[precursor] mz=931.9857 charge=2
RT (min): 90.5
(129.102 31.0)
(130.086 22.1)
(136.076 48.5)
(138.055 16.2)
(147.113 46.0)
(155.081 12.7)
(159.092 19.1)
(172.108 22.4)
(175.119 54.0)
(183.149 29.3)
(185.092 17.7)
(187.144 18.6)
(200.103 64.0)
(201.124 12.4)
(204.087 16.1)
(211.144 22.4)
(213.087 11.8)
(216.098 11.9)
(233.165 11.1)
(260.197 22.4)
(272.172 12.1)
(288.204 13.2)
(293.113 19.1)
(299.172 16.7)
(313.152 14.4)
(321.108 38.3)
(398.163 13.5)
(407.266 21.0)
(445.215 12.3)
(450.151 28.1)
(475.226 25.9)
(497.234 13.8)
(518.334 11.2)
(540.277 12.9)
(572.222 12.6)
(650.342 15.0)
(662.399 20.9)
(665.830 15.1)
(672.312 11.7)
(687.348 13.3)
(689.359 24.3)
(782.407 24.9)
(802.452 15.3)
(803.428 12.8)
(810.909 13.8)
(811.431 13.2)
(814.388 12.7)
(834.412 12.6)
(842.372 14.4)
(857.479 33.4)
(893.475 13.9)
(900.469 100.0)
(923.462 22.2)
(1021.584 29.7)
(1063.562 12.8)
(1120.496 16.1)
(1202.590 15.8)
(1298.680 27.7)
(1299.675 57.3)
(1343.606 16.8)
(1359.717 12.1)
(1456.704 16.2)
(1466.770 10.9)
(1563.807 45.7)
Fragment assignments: 147.113 y1 +K, 260.197 y2 +L, 407.266 y3 +F, 811.431 y7, 1021.584 y9 +PL, 842.372 b7, 1343.606 b12, 672.312 b12++, 1456.704 b13 +I, 129.102 y1-H2O, 130.086 y1-NH3, 445.215 b4-H2O, 814.388 a7, 923.462 parent-NH3++
First choice: FDLSQNHPLGM[Dioxidation]AIFLK - about even, 40%

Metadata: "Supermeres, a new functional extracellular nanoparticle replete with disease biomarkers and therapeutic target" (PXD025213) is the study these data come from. Sample: Homo sapiens. Enzyme: trypsin. Precursors were fragmented using HCD; instrument: Q Exactive Plus.